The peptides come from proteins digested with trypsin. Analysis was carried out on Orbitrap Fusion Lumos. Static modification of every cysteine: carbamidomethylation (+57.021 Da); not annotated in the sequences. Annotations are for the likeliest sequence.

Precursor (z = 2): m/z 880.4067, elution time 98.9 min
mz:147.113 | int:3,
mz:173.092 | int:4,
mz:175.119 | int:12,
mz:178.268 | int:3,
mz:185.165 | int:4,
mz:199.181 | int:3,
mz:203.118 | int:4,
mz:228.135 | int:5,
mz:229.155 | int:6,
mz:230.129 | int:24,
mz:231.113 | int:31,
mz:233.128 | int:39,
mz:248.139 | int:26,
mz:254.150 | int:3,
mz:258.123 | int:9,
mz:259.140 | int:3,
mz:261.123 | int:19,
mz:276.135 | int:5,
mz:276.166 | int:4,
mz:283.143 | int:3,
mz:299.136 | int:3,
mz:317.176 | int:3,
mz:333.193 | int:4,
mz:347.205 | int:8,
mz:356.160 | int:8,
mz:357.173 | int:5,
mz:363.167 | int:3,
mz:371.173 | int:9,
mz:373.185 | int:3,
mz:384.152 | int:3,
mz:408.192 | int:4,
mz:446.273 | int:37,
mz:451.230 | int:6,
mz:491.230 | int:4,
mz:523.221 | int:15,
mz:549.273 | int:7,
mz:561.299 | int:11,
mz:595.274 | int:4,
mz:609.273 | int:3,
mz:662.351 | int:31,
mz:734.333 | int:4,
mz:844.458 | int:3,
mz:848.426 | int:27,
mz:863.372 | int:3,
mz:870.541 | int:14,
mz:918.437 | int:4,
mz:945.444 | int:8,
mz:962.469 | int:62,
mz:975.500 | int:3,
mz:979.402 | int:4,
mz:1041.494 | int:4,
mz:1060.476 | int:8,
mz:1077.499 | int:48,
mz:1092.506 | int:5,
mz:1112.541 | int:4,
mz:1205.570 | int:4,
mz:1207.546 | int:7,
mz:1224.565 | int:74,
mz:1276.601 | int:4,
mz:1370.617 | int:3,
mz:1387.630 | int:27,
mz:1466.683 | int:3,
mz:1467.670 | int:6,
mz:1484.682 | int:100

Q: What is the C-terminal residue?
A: R, that is, arginine.

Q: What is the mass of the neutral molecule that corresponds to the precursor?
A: 1758.799 Da, from (m/z − 1.00728) × 2.

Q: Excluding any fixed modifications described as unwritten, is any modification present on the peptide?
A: No.

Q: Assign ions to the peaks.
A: 175.119 [y1], 276.166 [y2], 347.205 [y3], 446.273 [y4], 561.299 [y5], 662.351 [y6], 848.426 [y7], 962.469 [y8], 1077.499 [y9], 1224.565 [y10], 1387.630 [y11], 1484.682 [y12], 276.135 [b2], 373.185 [b3], 259.140 [y2-17], 945.444 [y8-17], 1060.476 [y9-17], 1207.546 [y10-17], 1466.683 [y12-18], 734.333 [y12-17(2+)], 258.123 [b2-18], 356.160 [b3-17], 248.139 [a2], 173.092 [internal-AT], 233.128 [internal-PY-28], 261.123 [internal-PY], 408.192 [internal-FPY], 523.221 [internal-PYFD]

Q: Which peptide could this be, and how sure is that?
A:
1) QFPYFDNWTDVATR: 99%

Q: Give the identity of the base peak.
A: m/z 1484.682 represents y12, namely the last 12 residues (PYFDNWTDVATR), charge 1+.

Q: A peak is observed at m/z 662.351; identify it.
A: m/z 662.351: y6, the last 6 residues (TDVATR), charge 1+.

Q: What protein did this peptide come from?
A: Cyclic nucleotide-binding domain-containing protein (g.23208, A0A1B6ENL3, Cuerna arida), residues 232 to 245.

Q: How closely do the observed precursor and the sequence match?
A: Expected m/z 880.4074; deviation -0.8 ppm.